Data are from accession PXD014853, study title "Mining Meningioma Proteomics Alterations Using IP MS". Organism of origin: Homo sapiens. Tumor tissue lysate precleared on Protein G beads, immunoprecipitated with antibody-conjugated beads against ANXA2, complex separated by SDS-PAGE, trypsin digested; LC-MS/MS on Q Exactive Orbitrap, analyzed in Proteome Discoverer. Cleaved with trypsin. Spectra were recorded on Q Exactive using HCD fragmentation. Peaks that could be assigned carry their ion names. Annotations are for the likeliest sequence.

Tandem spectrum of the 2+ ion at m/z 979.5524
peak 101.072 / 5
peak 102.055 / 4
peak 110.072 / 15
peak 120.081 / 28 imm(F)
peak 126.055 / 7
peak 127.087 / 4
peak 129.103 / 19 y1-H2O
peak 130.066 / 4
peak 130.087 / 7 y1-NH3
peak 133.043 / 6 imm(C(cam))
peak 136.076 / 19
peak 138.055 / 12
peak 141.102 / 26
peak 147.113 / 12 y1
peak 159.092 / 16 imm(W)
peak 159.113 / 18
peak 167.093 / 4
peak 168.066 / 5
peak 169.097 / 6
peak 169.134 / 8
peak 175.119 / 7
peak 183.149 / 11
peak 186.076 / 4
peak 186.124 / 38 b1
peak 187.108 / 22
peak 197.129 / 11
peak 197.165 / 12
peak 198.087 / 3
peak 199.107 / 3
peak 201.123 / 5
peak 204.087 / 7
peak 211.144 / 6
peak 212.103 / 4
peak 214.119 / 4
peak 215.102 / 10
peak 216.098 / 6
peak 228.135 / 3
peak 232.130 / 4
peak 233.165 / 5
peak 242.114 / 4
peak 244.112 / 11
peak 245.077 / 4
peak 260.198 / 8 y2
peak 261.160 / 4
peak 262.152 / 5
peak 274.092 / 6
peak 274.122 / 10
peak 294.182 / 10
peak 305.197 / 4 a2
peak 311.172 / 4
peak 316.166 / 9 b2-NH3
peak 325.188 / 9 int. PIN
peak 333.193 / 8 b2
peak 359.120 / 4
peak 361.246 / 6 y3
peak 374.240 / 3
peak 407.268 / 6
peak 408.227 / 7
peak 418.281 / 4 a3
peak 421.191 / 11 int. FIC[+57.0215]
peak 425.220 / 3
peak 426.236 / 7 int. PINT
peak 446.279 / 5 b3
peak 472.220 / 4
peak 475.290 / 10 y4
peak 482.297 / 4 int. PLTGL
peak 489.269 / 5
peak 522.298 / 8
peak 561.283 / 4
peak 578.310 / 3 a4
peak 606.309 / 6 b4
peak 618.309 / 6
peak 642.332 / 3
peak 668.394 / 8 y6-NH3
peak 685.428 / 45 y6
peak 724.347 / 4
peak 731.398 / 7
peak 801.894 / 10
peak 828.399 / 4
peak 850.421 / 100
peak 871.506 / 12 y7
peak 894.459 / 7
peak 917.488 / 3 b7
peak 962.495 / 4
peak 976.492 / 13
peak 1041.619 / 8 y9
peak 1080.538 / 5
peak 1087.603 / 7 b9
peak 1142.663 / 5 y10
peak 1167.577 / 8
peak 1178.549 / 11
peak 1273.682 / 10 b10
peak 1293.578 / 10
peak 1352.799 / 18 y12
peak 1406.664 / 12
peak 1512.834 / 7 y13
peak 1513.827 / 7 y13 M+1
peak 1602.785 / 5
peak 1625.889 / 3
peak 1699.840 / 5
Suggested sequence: [+57.0215]-KFIC[+57.0215]PLTGLWPINTLK
Conf.: low
Competing matches: K[+57.0215]FIC[+57.0215]PLTGLWPINTLK (low)
Same sequence; the site is what is uncertain.